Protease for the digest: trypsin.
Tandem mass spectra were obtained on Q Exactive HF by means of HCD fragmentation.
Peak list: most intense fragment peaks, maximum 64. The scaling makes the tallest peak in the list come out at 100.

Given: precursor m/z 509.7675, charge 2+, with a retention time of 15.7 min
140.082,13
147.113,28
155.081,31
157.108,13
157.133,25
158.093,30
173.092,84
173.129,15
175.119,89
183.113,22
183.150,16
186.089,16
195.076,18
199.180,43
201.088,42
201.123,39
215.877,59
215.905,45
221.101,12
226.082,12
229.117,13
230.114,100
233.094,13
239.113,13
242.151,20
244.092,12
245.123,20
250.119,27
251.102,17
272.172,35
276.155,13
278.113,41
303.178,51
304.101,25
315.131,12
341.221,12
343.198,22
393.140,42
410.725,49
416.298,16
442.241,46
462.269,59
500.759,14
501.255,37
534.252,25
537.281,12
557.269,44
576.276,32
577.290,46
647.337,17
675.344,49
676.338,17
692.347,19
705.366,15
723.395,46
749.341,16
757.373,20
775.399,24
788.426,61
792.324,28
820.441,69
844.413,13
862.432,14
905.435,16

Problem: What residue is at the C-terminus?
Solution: Arginine, written R.

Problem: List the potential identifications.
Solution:
1. RLGDDSLSR (confidence 99%)

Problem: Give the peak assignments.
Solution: y(1)+ (175.12) | y(4)+ (462.27) | y(5)+ (577.29) | y(7)+ (749.34) | y(8)+ (862.43) | b(4)+ (442.24) | b(5)+ (557.27) | b(7)+ (757.37) | b(8)+ (844.41) | y(1)-H2O+ (157.11) | y(1)-NH3+ (158.09) | y(2)-NH3+ (245.12) | precursor-H2O++ (500.76) | precursor-NH3++ (501.26)

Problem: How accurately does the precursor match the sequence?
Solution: The theoretical m/z is 509.7674, which gives an error of +0.1 ppm.

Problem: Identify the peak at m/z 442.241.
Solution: m/z 442.241 is assigned as b(4)+, that is, the first 4 residues (RLGD), charge 1+.

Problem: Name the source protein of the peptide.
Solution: Eukaryotic translation initiation factor 3 subunit A (EIF3A, A0AAA9S6A7), residues 877 to 885.